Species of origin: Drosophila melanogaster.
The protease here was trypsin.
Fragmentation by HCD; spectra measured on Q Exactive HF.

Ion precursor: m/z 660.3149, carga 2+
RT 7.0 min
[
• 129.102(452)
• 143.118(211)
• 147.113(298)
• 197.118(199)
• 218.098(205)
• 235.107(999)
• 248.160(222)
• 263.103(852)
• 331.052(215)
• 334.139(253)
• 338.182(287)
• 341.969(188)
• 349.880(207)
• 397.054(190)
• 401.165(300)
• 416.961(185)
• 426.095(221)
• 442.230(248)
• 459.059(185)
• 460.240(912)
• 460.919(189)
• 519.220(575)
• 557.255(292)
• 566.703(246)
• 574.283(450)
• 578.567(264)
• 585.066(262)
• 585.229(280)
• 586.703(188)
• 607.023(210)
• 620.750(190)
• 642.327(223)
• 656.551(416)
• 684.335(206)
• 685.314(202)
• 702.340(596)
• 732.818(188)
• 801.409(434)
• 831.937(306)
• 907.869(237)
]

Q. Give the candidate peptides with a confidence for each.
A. DFANAVQNPDTK (0.99)

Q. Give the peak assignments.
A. y(1)-H2O 129.102, y(1) 147.113, a(2) 235.107, y(2) 248.160, b(2) 263.103, b(3) 334.139, y(4)-H2O 442.230, y(4) 460.240, b(5) 519.220, y(5)-NH3 557.255, y(5) 574.283, y(6)-H2O 684.335, y(6)-NH3 685.314, y(6) 702.340, y(7) 801.409

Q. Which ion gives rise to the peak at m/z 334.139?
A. The ion b(3) gives the peak at m/z 334.139; it corresponds to the first 3 residues (DFA), charge 1+.

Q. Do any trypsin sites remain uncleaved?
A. Zero.

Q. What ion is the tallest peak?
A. You are looking at a(2) at m/z 235.107, which corresponds to the first 2 residues (DF), charge 1+, minus CO.